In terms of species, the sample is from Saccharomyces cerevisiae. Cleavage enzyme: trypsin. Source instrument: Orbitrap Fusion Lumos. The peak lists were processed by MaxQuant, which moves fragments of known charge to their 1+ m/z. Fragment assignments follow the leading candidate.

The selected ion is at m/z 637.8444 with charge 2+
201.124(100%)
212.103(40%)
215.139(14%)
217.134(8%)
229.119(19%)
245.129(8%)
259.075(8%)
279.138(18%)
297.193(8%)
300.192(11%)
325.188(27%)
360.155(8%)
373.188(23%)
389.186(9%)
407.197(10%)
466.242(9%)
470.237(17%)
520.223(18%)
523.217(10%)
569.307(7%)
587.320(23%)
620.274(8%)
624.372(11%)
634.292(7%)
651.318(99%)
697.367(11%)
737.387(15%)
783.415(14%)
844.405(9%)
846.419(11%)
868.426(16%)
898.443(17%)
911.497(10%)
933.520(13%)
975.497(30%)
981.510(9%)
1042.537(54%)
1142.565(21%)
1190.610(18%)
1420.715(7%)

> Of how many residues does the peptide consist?
The peptide has 11 residues.

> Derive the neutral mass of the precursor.
1273.674 Da = 2 × (m/z − 1.00728).

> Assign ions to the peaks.
279.14  y2 +M[Oxidation]L
407.20  y3 +Q
651.32  y5 +PF
975.50  y8 +PNI
201.12  b2 +SL
300.19  b3 +V
624.37  b6 +PNI
215.14  y2-CH4SO
389.19  y3-H2O
587.32  y5-CH4SO
634.29  y5-NH3
911.50  y8-CH4SO
325.19  internal PNI
373.19  internal PFQ
520.22  internal PFQM[Oxidation]
569.31  internal PNIPF
697.37  internal PNIPFQ

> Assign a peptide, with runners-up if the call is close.
SLVPNIPFQM[Oxidation]L, almost certain, 99%